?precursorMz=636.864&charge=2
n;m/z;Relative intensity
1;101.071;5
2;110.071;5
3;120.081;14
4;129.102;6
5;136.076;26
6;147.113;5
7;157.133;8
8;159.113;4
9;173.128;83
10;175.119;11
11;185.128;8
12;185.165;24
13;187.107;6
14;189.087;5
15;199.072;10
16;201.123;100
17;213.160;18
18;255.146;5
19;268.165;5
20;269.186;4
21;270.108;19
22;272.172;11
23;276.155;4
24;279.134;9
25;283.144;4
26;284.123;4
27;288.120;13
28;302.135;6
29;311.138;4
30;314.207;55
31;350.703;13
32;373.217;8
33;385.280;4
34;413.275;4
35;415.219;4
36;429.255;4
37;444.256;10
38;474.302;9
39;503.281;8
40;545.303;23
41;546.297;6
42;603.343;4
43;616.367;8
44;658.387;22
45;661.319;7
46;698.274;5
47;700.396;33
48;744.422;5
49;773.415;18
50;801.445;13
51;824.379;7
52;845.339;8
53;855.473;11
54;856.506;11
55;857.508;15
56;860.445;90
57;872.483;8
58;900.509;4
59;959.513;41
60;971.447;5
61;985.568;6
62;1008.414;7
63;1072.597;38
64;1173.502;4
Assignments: 175.119: y1, 272.172: y2, 373.217: y3, 444.256: y4, 545.303: y5, 658.387: y6, 773.415: y7, 860.445: y8, 959.513: y9, 1072.597: y10, 201.123: b2, 314.207: b3, 413.275: b4, 900.509: b9, 255.146: y2-NH3, 173.128: a2, 385.280: a4, 185.165: int. VL-CO, 213.160: int. VL, 415.219: int. LVSD
Peptide call: TVLVSDITATPR - near certain
Modifications: none
Matched intensity: 61%
Bond coverage: 10 of 11
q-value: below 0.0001
Protein match: Low-density lipoprotein receptor-related protein 2 (LRP2, F1N6H1)
Residues: 2222-2233
Organism: Bos taurus
Likely also present: VSDFYDIEER (2+), giving 187.107: b2, 302.135: b3, 661.319: y5, 824.379: y6, 971.447: y7, 1173.502: y9

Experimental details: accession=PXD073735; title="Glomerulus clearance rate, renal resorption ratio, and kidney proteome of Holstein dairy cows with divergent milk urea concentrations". This sample is of Bos taurus origin. Recorded for this sample: strain: German Holstein; material: kidney cortex and medulla; medium: total mixed ration, 15% crude protein. The protein sample was treated with trypsin for digestion. Spectra were acquired on Q Exactive HF.